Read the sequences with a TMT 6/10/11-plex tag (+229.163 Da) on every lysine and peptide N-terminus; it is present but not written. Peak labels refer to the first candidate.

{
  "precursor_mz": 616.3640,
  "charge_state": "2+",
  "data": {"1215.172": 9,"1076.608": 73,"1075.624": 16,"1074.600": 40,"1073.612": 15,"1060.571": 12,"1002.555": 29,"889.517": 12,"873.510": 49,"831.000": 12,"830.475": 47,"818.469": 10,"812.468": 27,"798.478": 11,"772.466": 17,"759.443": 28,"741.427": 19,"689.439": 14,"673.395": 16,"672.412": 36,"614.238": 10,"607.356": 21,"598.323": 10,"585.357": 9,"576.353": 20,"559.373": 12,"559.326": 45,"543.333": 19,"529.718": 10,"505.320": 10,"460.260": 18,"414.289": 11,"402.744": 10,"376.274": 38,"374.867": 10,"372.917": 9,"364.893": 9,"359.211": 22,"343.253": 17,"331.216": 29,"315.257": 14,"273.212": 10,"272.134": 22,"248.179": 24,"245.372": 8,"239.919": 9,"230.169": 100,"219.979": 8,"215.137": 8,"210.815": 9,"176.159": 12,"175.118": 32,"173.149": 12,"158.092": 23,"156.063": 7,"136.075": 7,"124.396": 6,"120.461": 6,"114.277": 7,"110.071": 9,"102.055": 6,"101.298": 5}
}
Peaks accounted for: 102.055 = immonium E, 158.092 = y1-NH3, 175.118 = y1, 230.169 = intact tag, 272.134 = y2-NH3, 331.216 = a1, 359.211 = b1, 460.260 = b2, 559.326 = b3, 607.356 = prec-H2O++, 672.412 = b4, 673.395 = y6, 741.427 = b5-H2O, 759.443 = b5, 772.466 = y7, 812.468 = b6-H2O, 830.475 = b6, 873.510 = y8
Plausible peptides:
* ETVLSALNR: 0.99
Modified residues: only the fixed ones
Molecular formula: C50[13C]4H95N14[15N]O17
Calculated monoisotopic mass: 1230.7135 Da
Precursor mass error: -0.0 ppm
Explained intensity: 47%
Bonds covered: 7 of 8
Protein: Programmed cell death 6-interacting protein (PDCD6IP, A0A8C0PIN7)
Residues: 165-173
Species: Canis lupus
Observed mass: 1230.713 Da
Residues the ladder does not order: L7-N8

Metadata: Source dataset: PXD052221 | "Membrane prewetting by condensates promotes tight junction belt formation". Sample organism: Canis lupus familiaris. Experimental condition: strain: MDCK-II. Peptides were produced with trypsin as the protease. For these measurements the instrument was Orbitrap Fusion Lumos.